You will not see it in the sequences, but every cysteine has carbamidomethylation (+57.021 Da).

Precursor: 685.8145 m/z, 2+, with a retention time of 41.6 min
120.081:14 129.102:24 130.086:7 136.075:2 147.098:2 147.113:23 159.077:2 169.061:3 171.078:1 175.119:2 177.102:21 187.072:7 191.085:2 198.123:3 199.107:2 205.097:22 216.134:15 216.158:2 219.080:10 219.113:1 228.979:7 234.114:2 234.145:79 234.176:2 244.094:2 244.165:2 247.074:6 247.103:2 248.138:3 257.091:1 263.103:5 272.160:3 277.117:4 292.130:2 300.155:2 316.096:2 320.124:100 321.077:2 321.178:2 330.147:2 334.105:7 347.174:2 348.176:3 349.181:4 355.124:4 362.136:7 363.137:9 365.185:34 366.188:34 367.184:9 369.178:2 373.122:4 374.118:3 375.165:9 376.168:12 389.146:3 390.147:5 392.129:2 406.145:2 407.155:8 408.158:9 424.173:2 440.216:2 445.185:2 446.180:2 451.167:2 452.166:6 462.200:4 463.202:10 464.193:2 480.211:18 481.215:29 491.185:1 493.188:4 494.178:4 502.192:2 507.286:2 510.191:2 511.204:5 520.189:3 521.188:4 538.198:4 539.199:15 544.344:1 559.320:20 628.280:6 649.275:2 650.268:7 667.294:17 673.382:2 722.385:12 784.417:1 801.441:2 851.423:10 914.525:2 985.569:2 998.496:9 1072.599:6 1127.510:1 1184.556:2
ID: EGGEFEYPISSR, probability 90%
PTMs: none; Formula: C60H87N15O22; Observed mass: 1369.614 Da; Order not fixed by the main ion series: E1-G2, P8-I9
Peak labels: 559.320 y5; 120.081 immonium F; 722.385 y6; 851.423 y7; 998.496 y8; 187.072 b2; 355.124 b4-H2O; 349.181 y3; 169.061 b2-H2O; 244.094 b3; 502.192 b5-H2O; 159.077 a2; 136.075 immonium Y; 1184.556 y10; 175.119 y1

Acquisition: Conditions of this sample: organism: Metallosphaera javensis; material: whole cells; treatment: none (host monoculture). The protease used was trypsin. Fragment spectra were generated by HCD and measured on Orbitrap Exploris 480.